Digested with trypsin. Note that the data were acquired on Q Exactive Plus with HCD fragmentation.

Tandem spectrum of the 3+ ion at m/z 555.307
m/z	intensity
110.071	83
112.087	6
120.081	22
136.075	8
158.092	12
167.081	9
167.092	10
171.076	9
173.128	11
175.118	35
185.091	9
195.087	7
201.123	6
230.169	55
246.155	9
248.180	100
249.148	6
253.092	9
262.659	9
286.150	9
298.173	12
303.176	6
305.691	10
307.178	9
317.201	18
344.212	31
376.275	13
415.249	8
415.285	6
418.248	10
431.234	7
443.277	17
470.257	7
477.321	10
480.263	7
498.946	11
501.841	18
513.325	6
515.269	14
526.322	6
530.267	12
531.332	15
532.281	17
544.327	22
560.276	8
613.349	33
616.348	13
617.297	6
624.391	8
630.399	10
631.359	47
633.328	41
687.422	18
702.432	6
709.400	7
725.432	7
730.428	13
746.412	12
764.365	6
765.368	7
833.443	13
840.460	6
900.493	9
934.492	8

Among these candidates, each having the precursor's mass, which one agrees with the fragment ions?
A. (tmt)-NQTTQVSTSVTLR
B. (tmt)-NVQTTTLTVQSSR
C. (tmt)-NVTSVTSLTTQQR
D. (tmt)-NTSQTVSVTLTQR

The answer is C, (tmt)-NVTSVTSLTTQQR. Totals of matched b and y ions: 2 for A, 3 for B, 13 for C and 3 for D.

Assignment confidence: high, 99%
Peak identities:
112.087	imm(R-NH3)
158.092	y1-NH3+
175.118	y1+
230.169	tag ion
286.150	y2-NH3+
303.176	y2+
344.212	b1+
415.285	a2+
431.234	y3+
443.277	b2+
532.281	y4+
544.327	b3+
613.349	b4-H2O+
631.359	b4+
633.328	y5+
702.432	a5+
730.428	b5+
746.412	y6+
833.443	y7+
900.493	b7-H2O+
934.492	y8+